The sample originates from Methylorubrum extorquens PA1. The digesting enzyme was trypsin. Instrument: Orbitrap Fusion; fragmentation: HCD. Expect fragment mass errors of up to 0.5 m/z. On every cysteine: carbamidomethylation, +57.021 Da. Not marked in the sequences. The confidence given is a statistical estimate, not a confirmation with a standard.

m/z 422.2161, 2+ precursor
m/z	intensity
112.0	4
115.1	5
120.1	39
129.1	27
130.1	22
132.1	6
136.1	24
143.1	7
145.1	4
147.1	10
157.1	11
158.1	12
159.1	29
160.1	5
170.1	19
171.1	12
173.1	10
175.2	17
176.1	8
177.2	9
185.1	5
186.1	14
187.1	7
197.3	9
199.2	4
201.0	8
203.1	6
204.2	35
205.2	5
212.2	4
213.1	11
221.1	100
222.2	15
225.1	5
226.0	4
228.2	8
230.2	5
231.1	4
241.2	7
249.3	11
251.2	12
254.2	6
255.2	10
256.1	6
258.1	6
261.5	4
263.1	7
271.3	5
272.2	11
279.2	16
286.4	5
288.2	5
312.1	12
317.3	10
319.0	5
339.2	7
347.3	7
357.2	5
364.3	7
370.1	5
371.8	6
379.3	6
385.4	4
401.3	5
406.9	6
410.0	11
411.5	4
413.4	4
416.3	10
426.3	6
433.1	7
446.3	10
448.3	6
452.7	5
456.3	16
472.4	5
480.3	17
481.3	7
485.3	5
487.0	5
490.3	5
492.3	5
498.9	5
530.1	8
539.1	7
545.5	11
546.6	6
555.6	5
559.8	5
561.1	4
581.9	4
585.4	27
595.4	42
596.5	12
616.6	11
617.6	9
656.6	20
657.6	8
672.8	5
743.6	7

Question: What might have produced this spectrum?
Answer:
* TFDYIGK - near certain

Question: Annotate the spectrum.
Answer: 120.1 = imm F | 129.1 = y1-H2O | 136.1 = imm Y | 147.1 = y1 | 186.1 = y2-H2O | 204.2 = y2 | 221.1 = a2 | 249.3 = b2 | 317.3 = y3 | 364.3 = b3 | 480.3 = y4 | 481.3 = y4 isotope | 595.4 = y5 | 596.5 = y5 isotope

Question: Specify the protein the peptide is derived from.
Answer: Zinc metalloprotease (rseP, A0A1P8QV53), residues 267 to 273.

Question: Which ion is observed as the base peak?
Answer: The peak at m/z 221.1 comes from a2, that is, the first 2 residues (TF), charge 1+, minus CO.

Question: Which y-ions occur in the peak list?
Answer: y1, y2, y3, y4 and y5.

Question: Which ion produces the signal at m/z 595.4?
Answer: The peak at m/z 595.4 is y5: the last 5 residues (DYIGK), charge 1+.